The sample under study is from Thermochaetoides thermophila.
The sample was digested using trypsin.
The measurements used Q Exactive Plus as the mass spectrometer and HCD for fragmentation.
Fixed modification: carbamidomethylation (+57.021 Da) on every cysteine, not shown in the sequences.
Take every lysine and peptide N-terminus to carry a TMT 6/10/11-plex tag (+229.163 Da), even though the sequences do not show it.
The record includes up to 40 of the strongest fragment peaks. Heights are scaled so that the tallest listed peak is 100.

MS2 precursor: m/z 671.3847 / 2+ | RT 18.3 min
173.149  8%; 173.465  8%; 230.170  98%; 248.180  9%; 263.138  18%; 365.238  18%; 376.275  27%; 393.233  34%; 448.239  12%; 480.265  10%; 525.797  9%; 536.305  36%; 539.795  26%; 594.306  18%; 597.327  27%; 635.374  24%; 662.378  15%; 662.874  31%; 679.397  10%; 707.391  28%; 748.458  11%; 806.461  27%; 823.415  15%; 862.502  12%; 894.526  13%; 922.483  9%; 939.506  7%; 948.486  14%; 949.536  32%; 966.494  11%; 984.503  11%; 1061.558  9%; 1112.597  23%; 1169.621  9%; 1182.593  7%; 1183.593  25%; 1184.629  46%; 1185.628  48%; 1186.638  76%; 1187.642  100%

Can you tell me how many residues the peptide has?
It has 7 residues.

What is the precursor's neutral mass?
1340.755 Da, obtained as 2 × (m/z − 1.00728).

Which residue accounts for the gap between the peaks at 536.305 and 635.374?
The spacing comes out at 99.069. That corresponds to valine (V), residue mass 99.068.

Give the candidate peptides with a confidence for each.
- YSNLVCK | almost certain

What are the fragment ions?
230.170 whole tag; 536.305 y(2); 393.233 b(1); 949.536 y(6); 662.874 precursor-NH3++; 707.391 b(4); 376.275 y(1); 806.461 b(5); 635.374 y(3); 594.306 b(3); 365.238 a(1); 662.378 precursor-H2O++; 948.486 b(6)-H2O; 862.502 y(5); 748.458 y(4); 966.494 b(6); 480.265 b(2); 679.397 a(4)